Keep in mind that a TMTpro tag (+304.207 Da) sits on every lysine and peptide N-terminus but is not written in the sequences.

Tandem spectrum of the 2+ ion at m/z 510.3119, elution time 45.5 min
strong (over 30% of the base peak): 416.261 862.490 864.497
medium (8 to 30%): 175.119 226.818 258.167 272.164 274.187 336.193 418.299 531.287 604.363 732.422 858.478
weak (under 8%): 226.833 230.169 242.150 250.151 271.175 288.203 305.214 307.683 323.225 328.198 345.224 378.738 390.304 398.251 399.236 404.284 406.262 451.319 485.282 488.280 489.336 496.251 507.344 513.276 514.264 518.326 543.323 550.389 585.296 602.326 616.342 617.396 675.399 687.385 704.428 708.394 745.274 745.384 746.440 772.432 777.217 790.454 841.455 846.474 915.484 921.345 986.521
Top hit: IAN[Deamidated]AGIR
Certainty: 85%
Alternatives: IAN[Deamidated]AGLR - 10%
The sequence fits with Ile and with Leu.
PTMs: deamidation on N3; Monoisotopic mass: 1018.6096 Da; Share of listed intensity explained: 45%; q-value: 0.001; Order not shown by the fragments: none
Marked peaks, taking the likeliest candidate: {"y4+": 416.261, "b3+": 604.363, "y1+": 175.119, "b5+": 732.422, "y5+": 531.287, "b1+": 418.299, "tag ion": 305.214, "b4+": 675.399, "a1+": 390.304, "b2+": 489.336, "y6+": 602.326, "y4-NH3+": 399.236, "y3-NH3+": 328.198, "y2-NH3+": 271.175, "y3+": 345.224, "y5-NH3+": 514.264, "y2+": 288.203, "y6-NH3+": 585.296, "y4-H2O+": 398.251, "int. AGI": 242.150, "a5+": 704.428}

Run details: Protease for the digest: trypsin. Acquired on Orbitrap Fusion Lumos.